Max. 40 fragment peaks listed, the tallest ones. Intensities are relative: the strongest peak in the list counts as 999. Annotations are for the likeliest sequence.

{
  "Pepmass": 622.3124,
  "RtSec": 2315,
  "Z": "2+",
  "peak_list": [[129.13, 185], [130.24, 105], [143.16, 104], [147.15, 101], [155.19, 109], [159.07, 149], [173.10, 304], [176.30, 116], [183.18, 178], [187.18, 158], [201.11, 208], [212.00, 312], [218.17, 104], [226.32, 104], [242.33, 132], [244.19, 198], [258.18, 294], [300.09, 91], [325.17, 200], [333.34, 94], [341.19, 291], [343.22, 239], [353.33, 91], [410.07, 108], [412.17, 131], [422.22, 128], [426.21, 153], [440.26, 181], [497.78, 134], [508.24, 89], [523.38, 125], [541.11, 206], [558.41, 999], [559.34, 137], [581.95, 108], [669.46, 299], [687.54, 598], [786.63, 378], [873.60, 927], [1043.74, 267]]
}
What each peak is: 558.41 = y5, 873.60 = y8, 687.54 = y6, 786.63 = y7, 173.10 = a2, 258.18 = b3, 1043.74 = y10, 343.22 = a4, 201.11 = b2, 129.13 = y1-H2O, 440.26 = b5-H2O, 183.18 = b2-H2O, 559.34 = y5 13C, 218.17 = y2, 147.15 = y1, 333.34 = y3, 353.33 = b4-H2O
Likeliest peptide: EAGLSVEPQDAK
ID confidence: near certain
Other contenders: n/a
Modifications: none
Chemical formula: C52H86N14O21
Monoisotopic mass: 1242.6092 Da
Explained intensity: 60%
Backbone bonds with an ion: 9 of 11
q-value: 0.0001
Protein's organism: Deinococcus radiodurans
Neutral mass: 1242.610 Da
Stretches of unproven order: E1-A2, P8-Q9

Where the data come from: Peptides were produced with trypsin as the protease. Fragmentation type: HCD. Fragment tolerance: 0.5 m/z.